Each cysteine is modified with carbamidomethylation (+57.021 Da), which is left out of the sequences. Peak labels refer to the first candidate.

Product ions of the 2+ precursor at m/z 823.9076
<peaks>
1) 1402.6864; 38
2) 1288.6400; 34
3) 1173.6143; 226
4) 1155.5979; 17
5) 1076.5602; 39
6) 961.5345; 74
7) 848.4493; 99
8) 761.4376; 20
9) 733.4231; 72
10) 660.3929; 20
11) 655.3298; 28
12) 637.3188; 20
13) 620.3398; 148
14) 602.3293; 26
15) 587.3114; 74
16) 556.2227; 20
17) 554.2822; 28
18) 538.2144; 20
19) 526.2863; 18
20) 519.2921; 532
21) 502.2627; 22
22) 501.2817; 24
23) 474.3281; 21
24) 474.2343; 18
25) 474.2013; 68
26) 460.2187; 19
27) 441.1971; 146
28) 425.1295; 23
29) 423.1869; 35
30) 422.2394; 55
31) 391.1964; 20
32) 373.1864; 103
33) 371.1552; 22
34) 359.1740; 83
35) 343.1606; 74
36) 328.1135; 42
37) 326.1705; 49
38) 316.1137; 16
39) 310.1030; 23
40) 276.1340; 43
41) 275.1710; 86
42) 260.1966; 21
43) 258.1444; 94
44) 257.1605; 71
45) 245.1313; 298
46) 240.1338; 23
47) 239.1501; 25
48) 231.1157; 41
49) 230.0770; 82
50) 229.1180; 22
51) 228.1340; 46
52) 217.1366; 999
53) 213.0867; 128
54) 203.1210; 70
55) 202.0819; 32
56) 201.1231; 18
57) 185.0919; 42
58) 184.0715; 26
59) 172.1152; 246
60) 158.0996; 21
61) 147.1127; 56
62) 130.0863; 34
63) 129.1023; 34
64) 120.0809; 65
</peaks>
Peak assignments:
147.1127 → y1
275.1710 → y2
422.2394 → y3
519.2921 → y4
620.3398 → y5
733.4231 → y6
848.4493 → y7
961.5345 → y8
1076.5602 → y9
1173.6143 → y10
587.3114 → y10^2+
1288.6400 → y11
1402.6864 → y12
245.1313 → b2
359.1740 → b3
474.2013 → b4
129.1023 → y1-H2O
130.0863 → y1-NH3
257.1605 → y2-H2O
258.1444 → y2-NH3
501.2817 → y4-H2O
502.2627 → y4-NH3
602.3293 → y5-H2O
1155.5979 → y10-H2O
217.1366 → a2
185.0919 → internal-DP-CO
201.1231 → internal-DL-CO
202.0819 → internal-ND-CO
213.0867 → internal-DP
228.1340 → internal-IN
229.1180 → internal-DL
230.0770 → internal-ND
276.1340 → internal-FQ
326.1705 → internal-PDL
328.1135 → internal-DPD
343.1606 → internal-IND
373.1864 → internal-PFQ
441.1971 → internal-DPDL
474.2343 → internal-TPFQ
554.2822 → internal-PDLDI
655.3298 → internal-PDLDIT
120.0809 → immonium F
Peptide matches:
1) MINDPDLDITPFQK	near certain
Molecular formula: C73H115N17O24S
Calculated mass: 1645.8022 Da
Mass error: -0.9 ppm
Matched intensity: 85%
Backbone bonds with an ion: 12 of 13
Organism: Aliivibrio salmonicida
Neutral mass: 1645.801 Da
Order taken from the database: M1-I2

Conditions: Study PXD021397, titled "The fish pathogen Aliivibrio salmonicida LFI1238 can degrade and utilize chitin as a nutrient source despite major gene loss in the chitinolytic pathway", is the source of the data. Sample species: Aliivibrio salmonicida LFI1238. Recorded for this sample: strain: LFI1238; medium: minimal medium with 1% beta-chitin as sole carbon source; time: mid-exponential phase. Enzyme: trypsin. Spectra were recorded on Q Exactive using HCD fragmentation.